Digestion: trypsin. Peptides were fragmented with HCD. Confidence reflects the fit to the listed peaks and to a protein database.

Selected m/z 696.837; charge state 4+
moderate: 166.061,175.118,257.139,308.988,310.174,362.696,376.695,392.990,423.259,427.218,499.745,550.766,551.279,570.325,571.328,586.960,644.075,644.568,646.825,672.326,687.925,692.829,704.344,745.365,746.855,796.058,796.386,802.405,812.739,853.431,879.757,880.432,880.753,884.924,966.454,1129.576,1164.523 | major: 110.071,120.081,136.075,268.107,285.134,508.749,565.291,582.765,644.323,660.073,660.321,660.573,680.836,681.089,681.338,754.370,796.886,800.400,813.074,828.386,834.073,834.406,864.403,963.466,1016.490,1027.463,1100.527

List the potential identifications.
FHDRPVTYLYNTLHYYEM[Oxidation]HLR
Estimated confidence: confident
Other contenders: nothing close

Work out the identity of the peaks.
y1 +R	175.118
y6	864.403
y7 +Y	1027.463
y8 +H	1164.523
y8^2	582.765
y11^2 +NTL	746.855
y12^2 +Y	828.386
y13^2 +L	884.924
y14^2 +Y	966.454
y19^3	834.073
y20^3 +H	879.757
y20^4	660.073
b2 +FH	285.134
b6^2	376.695
b7 +T	853.431
b7^2	427.218
b8 +Y	1016.490
b8^2	508.749
b9 +L	1129.576
b9^2	565.291
b10^2 +Y	646.825
b12^2 +NT	754.370
y6-64	800.400
y7-64	963.466
y8-64	1100.527
y8-64^2	550.766
y12-64^2	796.386
b8-18^2	499.745
b12-18^2	745.365
b13-17^2	802.405
a2	257.139
p-64^4	680.836
immonium H	110.071
immonium F	120.081
immonium Y	136.075
y20^4 M+1	660.321
y20^4 M+2	660.573
p-64^4 M+1	681.089
p-64^4 M+2	681.338
y12-64^2 M+1	796.886
y19^3 M+1	834.406